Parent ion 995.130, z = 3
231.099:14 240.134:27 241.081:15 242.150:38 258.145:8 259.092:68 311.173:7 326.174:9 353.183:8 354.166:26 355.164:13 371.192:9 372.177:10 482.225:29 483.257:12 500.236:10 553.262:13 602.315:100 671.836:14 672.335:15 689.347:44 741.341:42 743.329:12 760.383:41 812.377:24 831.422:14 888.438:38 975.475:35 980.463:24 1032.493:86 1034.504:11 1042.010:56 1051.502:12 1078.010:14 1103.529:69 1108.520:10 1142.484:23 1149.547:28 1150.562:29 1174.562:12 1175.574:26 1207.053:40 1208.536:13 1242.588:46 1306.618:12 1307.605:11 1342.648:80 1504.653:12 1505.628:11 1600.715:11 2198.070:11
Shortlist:
1. EELQAN[Deamidated]GSAPAADKEEPAAAGSGAASPSAAEK (98%)
Theoretical neutral mass: 2982.3690 Da
Share of listed intensity explained: 79%
Cleavages seen: 18 of 31
Source protein: Myristoylated alanine-rich C-kinase substrate (MARCKS, P29966)
Location: 56-87
Organism: Homo sapiens
Observed mass: 2982.368 Da
Order taken from the database: S8-A9, P10-K14, P17-A18, P27-K32
Peak labels:
602.315	y6
1032.493	y12
1342.648	y16
1103.529	y13
259.092	b2
1042.010	y23^2
1242.588	y28^2
689.347	y7
760.383	y8
1207.053	y27^2
242.150	internal-LQ
888.438	y10
975.475	y11
482.225	b4-H2O
1149.547	y26^2
240.134	internal-APA
354.166	b3-H2O
672.335	y16^2 M+1
241.081	b2-H2O
671.836	y16^2
231.099	a2
831.422	y9
553.262	b5-H2O
355.164	internal-PAAD
743.329	b7
1174.562	y14
483.257	internal-PAADK
1306.618	y29^2
1600.715	y18
372.177	b3
500.236	b4
371.192	internal-ELQ
353.183	internal-ELQ-H2O
258.145	y2-H2O
311.173	internal-APAA

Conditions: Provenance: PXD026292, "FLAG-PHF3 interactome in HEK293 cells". Source species: Homo sapiens. Conditions of this sample: strain: HEK293T; material: cells (anti-FLAG immunoprecipitate); treatment: empty vector control; time: 48 h after transfection; extract: glycine eluate, trypsin digest. For digestion, trypsin was used. Instrument = Q Exactive; fragmentation = HCD.